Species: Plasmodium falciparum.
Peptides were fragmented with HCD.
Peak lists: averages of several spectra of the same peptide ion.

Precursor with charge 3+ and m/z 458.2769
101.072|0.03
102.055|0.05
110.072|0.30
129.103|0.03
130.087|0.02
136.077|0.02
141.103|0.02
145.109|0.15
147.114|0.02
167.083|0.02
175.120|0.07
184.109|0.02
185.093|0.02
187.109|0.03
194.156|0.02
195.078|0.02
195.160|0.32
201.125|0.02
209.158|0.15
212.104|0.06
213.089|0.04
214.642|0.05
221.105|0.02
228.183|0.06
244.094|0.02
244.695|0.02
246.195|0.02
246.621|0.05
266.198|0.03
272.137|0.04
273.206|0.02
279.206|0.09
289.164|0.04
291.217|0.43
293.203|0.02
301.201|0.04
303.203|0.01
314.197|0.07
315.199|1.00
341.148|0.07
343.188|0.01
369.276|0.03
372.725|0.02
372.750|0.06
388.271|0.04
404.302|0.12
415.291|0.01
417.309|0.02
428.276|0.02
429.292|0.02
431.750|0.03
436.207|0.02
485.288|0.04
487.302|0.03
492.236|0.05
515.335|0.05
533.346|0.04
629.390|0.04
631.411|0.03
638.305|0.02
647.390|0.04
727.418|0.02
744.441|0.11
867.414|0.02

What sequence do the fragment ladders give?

Converting the precursor at m/z 458.2769 (3+) to neutral mass gives 1371.809 Da.

y series, read from the C-terminus, starting from water plus a proton (19.018):
y1 291.217: +272.199 = K(+144.10)
y2 404.302: +113.085 = L/I
y3 533.346: +129.044 = E
y4 647.390: +114.044 = N
y5 744.441: +97.051 = P
From the last y ion up to MH+: 628.38 = residues left unassigned

Reading the b ions from the N-terminus, with a proton (1.007) as the start:
b1 417.309: +416.302 = K(+144.10) with the terminal +144.10
b3 629.390: +212.081 = possibly D + P

What the steps support is [iTRAQ4plex]-K[iTRAQ4plex]<212.081>PNELK[iTRAQ4plex]; they leave the rest open. Any L could be I.

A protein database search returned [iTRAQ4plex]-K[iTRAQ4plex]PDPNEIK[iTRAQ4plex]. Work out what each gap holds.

The gap of 212.081 is PD, calculated 212.080.
Calculated mass 1371.809 Da; observed 1371.809 Da.

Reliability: 99%
Ion assignments:
immonium E	102.055
cleaved tag	145.109
int(PN-28)	184.109
int(PD-28)	185.093
b1^2	209.158
int(PN)	212.104
int(PD)	213.089
int(NE)	244.094
y1-18	273.206
y1	291.217
b3^2	315.199
int(PNE)	341.148
y5^2	372.725
y2	404.302
b1	417.309
y3-18	515.335
y3	533.346
b3	629.390
y4	647.390
y5-17	727.418
y5	744.441